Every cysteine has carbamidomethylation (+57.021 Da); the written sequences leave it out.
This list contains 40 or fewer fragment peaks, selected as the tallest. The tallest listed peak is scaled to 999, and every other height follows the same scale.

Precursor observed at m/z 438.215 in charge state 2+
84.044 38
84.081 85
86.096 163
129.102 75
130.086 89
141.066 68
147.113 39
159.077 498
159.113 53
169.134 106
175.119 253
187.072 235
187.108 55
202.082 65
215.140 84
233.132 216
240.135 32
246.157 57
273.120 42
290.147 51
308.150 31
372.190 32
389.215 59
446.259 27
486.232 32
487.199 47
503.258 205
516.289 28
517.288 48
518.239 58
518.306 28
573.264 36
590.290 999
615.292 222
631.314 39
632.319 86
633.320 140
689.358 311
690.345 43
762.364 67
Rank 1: DAVSNVDR (99%)
Monoisotopic mass: 874.4145 Da
Matched intensity: 60%
Order not fixed by the main ion series: D1-A2
Explained peaks:
  159.08 a(2)+
  159.11 VS-CO internal
  175.12 y(1)+
  187.07 b(2)+
  187.11 VS internal
  202.08 SN internal
  273.12 y(2)-NH3+
  290.15 y(2)+
  372.19 y(3)-NH3+
  389.22 y(3)+
  486.23 y(4)-NH3+
  503.26 y(4)+
  573.26 y(5)-NH3+
  590.29 y(5)+
  689.36 y(6)+

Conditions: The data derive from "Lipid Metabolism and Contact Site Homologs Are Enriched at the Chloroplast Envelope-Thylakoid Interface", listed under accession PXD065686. The sample derives from Lathyrus oleraceus. Recorded for this sample: material: chloroplast membrane fraction; extract: sucrose gradient membrane fraction, in-gel tryptic digest. Digestion: trypsin. Run on Orbitrap Eclipse.